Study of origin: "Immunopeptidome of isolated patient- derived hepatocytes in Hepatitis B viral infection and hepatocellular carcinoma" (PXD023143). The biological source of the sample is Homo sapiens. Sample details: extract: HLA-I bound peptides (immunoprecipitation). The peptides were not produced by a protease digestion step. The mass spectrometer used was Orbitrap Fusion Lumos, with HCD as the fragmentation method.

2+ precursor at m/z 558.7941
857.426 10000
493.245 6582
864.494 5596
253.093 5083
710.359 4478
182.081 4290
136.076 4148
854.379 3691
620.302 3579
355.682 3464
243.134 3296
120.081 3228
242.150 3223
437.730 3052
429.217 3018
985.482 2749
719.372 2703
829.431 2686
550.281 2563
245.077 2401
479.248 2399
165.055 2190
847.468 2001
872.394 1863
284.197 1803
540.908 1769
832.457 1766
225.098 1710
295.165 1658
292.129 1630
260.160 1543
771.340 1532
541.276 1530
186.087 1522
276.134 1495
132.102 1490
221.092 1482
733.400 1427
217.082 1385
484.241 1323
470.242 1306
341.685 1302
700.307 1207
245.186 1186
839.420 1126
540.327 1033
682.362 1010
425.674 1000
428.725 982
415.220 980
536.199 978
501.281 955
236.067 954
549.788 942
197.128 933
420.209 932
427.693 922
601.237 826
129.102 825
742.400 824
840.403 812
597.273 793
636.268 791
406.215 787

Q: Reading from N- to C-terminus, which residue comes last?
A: L/I, leucine or isoleucine.

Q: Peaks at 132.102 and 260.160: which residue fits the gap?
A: The distance between the peaks is 128.058, which fits the residue mass of glutamine (Q), 128.059.

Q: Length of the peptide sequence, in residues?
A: The peptide is 9 residues long.

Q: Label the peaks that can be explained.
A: {"imm(F)": 120.081, "y1": 132.102, "a2": 225.098, "y2-H2O": 242.150, "y2-NH3": 243.134, "b2": 253.093, "y2": 260.160, "internal FQ": 276.134, "b6 2+": 355.682, "b7-H2O 2+": 420.209, "b7 2+": 429.217, "b8-H2O 2+": 484.241, "b8 2+": 493.245, "y8 2+": 501.281, "precursor-H2O 2+": 549.788, "precursor-NH3 2+": 550.281, "b5": 597.273, "a6": 682.362, "b6": 710.359, "a7": 829.431, "b7-H2O": 839.420, "b7-NH3": 840.403, "y7-NH3": 847.468, "b7": 857.426, "y7": 864.494, "b8": 985.482}

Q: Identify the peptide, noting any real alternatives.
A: {"DHSRTLFQL": "firm, 99%"}

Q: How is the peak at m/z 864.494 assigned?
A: Peak m/z 864.494 -> y7: the last 7 residues (SRTLFQL), charge 1+.

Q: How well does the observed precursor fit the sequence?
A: Error +1.2 ppm vs. calculated m/z 558.7935.

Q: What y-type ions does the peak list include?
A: y1, y2, y7 and y8.